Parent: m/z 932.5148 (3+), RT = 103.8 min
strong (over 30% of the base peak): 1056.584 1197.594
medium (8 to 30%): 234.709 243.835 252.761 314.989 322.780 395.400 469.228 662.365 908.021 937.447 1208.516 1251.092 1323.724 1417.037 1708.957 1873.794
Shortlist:
1. ELQEALPEAPAPLLPH(+57.02)ITATSLLGTR 30%
Neutral mass: 2794.523 Da
Interpreted peaks:
y20++	1056.58
y12	1323.72
y17++	908.02
y12++	662.37

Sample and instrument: In terms of species, the sample is from Homo sapiens. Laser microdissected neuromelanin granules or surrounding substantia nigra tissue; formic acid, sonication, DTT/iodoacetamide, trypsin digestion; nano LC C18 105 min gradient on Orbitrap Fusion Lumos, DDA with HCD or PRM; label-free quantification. The enzyme used for digestion was trypsin. Mass spectrometer: Orbitrap Fusion Lumos. Fragmentation method: HCD.